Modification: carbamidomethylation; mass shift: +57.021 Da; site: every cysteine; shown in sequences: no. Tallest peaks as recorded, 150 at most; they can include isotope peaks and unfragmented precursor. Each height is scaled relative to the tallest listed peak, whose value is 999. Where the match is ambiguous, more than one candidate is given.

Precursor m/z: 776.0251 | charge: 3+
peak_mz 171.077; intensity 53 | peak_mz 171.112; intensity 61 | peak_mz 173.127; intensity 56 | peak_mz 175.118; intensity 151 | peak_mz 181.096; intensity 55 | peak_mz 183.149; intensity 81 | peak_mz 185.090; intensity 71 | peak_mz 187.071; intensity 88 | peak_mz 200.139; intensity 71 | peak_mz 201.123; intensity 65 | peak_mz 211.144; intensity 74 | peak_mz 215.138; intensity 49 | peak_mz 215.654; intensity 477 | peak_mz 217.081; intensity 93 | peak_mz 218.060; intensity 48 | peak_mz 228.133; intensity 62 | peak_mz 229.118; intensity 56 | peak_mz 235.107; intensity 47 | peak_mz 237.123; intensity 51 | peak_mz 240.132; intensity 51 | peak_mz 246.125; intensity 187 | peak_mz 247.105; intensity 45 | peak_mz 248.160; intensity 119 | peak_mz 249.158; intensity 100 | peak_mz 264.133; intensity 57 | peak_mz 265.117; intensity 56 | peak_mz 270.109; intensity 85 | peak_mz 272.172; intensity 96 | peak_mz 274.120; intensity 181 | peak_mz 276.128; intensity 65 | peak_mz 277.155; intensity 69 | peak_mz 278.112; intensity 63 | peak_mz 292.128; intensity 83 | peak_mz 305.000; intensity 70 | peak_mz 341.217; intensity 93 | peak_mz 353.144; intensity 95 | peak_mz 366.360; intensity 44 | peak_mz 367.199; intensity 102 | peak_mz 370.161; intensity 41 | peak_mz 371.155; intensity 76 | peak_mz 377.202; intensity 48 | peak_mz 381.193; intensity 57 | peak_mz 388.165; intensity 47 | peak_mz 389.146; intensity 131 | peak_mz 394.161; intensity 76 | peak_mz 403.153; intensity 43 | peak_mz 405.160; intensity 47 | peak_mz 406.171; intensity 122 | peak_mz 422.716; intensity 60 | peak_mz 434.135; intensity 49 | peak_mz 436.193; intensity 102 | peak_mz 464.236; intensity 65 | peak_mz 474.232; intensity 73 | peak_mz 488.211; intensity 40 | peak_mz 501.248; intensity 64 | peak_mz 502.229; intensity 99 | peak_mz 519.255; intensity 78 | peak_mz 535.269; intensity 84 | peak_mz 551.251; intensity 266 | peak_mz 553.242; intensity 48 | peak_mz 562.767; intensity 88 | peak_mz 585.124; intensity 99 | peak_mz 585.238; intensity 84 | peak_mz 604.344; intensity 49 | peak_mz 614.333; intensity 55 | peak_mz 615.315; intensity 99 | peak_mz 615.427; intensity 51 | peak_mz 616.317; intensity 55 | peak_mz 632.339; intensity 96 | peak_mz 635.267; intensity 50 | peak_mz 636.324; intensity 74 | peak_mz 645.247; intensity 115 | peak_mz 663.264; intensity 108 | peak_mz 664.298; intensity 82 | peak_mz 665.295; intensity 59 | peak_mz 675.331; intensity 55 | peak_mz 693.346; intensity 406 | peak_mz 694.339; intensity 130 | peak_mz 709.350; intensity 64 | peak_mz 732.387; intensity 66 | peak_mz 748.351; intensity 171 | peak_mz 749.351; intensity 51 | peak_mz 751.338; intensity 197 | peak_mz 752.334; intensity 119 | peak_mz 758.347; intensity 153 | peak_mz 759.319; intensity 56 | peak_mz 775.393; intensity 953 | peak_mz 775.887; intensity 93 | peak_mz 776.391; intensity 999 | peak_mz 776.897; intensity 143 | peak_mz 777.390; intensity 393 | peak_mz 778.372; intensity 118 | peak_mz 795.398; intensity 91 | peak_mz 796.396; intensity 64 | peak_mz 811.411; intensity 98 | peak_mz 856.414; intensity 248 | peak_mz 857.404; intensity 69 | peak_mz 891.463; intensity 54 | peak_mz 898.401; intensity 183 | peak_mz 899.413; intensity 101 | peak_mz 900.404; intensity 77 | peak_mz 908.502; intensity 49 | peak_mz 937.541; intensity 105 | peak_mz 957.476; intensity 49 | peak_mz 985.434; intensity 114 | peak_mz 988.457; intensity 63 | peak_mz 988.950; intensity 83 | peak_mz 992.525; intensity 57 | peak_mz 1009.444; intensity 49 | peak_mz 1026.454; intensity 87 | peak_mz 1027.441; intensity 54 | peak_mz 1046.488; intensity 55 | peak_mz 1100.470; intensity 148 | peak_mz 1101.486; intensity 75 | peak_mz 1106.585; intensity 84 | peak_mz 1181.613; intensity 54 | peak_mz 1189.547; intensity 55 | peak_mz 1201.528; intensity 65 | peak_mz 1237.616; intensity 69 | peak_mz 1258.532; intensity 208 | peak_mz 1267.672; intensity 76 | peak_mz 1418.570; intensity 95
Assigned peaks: y(2)+ (248.160); a(2)+ (264.133); b(2)-H2O+ (274.120); b(2)+ (292.128); internal NIL (341.217); y(3)+ (377.202); b(3)-H2O+ (388.165); b(3)-NH3+ (389.146); b(3)+ (406.171); internal CGTD (434.135); y(4)+ (464.236); b(4)-H2O+ (501.248); b(4)-NH3+ (502.229); b(4)+ (519.255); y(5)+ (535.269); a(5)+ (604.344); b(5)-H2O+ (614.333); b(5)-NH3+ (615.315); b(5)-NH3+ 13C (616.317); b(5)+ (632.339); y(6)+ (636.324); y(7)-H2O+ (675.331); y(7)+ (693.346); b(6)-NH3+ (778.372); b(6)+ (795.398); b(6)+ 13C (796.396); y(8)+ (856.414); b(7)-NH3+ (891.463); b(7)+ (908.502); y(9)+ (985.434); y(18)-NH3++ (1009.444); y(10)+ (1100.470); y(11)+ (1201.528); y(12)+ (1258.532); y(13)+ (1418.570)
Proposed peptide: QYNILYICGTDEYGTASETK (prob. 0.99)
Precursor mass error: +2.7 ppm
Share of listed intensity explained: 27%
Backbone bonds with an ion: 17 of 19
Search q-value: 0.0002
Residues whose order the peaks leave open: Q1-Y2, T19-K20

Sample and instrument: Digestion was done with trypsin. Note that the data were acquired on Q Exactive HF-X with HCD fragmentation.